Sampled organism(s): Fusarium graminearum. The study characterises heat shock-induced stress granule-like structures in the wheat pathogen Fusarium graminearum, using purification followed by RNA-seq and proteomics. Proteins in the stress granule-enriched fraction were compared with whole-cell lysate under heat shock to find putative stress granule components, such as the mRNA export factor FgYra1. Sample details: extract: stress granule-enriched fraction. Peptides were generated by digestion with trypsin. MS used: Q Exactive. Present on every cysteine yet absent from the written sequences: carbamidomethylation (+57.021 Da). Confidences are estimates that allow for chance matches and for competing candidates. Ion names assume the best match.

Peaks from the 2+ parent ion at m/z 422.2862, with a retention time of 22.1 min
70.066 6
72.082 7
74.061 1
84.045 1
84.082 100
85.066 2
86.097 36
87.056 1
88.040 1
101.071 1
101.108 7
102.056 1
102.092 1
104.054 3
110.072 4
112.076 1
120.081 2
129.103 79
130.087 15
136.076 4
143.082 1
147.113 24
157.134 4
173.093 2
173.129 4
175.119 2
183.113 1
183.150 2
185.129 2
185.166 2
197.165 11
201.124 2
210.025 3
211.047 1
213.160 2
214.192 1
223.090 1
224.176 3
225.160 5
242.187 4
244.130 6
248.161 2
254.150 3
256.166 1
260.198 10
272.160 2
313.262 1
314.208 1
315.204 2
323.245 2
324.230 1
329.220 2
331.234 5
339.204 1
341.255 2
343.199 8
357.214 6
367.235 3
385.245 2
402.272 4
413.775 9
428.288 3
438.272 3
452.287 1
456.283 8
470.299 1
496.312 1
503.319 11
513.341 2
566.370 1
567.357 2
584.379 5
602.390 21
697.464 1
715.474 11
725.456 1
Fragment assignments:
V immonium	72.08
T immonium	74.06
K-NH3 immonium	84.08
L/I immonium	86.10
a1	101.11
y1-H2O	129.10
y1-NH3	130.09
y1	147.11
a2	214.19
b2-H2O	224.18
b2-NH3	225.16
b2	242.19
int TAA	244.13
int VTA-H2O	254.15
int AAL	256.17
y2	260.20
int VTA	272.16
a3	313.26
y3-NH3	314.21
b3-H2O	323.25
b3-NH3	324.23
y3	331.23
b3	341.26
int VTAA	343.20
int TAAL	357.21
y4-NH3	385.25
y4	402.27
parent-NH3++	413.78
b5-NH3	496.31
y5	503.32
b5	513.34
b6-H2O	566.37
b6-NH3	567.36
b6	584.38
y6	602.39
b7	697.46
y7	715.47
Proposed peptides:
  KLVTAALK 0.99
Modifications: none | Formula: C39H74N10O10 | Theoretical neutral mass: 842.5589 Da | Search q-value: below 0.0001